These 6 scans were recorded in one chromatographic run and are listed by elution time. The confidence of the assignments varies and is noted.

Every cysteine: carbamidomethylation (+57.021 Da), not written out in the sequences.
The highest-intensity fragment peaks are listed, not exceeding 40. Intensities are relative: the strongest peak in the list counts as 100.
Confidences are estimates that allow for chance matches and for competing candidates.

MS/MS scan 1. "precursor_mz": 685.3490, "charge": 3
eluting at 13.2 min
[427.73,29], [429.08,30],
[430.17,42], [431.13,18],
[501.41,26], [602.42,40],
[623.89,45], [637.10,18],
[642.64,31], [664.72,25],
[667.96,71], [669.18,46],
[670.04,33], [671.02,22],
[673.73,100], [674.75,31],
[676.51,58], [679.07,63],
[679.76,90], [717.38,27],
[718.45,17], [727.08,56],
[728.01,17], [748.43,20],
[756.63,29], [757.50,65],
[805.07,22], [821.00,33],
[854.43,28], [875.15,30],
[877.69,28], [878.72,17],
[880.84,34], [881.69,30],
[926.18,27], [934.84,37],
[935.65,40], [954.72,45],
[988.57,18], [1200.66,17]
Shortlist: no confident match

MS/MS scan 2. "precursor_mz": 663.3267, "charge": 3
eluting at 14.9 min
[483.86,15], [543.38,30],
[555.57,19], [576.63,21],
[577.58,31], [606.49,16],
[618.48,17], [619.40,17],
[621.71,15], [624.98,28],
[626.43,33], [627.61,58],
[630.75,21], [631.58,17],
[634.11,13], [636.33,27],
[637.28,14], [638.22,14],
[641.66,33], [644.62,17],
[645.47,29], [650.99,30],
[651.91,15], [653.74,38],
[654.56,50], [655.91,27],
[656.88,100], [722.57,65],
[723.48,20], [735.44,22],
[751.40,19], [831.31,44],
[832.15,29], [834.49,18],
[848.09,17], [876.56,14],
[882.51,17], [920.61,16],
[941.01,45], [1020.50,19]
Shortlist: none found

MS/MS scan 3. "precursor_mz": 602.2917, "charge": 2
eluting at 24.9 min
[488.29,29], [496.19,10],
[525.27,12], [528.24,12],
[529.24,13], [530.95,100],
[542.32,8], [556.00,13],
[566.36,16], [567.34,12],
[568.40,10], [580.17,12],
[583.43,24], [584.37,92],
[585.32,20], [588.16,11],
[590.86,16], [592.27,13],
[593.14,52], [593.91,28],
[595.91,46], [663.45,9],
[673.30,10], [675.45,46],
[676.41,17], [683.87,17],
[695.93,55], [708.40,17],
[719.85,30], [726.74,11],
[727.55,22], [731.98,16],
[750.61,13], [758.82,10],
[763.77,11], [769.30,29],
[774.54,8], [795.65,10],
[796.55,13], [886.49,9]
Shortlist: no reliable match

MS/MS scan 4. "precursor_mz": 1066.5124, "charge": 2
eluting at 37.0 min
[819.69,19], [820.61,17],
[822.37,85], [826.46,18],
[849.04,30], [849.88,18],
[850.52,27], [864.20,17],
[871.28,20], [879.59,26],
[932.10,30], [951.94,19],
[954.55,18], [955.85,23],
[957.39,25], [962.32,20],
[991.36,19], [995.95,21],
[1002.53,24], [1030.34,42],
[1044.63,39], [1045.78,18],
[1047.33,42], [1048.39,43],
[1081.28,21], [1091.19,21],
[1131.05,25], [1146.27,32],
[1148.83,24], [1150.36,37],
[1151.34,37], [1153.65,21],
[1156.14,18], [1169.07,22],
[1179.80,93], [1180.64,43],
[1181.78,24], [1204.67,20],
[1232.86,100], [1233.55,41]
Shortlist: no reliable match

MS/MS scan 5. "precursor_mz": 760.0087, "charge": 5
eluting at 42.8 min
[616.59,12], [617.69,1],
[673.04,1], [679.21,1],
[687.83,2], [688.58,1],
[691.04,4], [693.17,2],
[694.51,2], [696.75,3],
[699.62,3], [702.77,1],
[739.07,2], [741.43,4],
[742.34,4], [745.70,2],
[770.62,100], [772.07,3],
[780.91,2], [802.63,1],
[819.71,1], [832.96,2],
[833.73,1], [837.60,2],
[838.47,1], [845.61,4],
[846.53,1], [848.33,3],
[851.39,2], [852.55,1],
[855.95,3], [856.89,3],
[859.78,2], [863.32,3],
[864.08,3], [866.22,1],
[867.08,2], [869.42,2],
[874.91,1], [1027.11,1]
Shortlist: no confident match

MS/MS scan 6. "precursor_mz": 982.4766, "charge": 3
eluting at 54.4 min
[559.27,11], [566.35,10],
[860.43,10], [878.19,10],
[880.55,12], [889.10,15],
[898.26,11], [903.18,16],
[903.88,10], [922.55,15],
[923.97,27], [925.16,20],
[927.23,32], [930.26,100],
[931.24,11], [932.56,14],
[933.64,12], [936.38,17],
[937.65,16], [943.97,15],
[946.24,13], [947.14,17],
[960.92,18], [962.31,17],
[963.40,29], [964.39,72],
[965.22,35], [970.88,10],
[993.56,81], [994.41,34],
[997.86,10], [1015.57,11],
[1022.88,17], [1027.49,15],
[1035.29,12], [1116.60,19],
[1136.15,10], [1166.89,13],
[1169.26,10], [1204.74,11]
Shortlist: no peptide assigned

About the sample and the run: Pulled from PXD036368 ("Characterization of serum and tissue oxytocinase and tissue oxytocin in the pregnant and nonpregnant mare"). Sample organism: Equus caballus. Digested with trypsin. For these measurements the instrument was Orbitrap Fusion. MS2 resolution: low (0.5 m/z tolerance).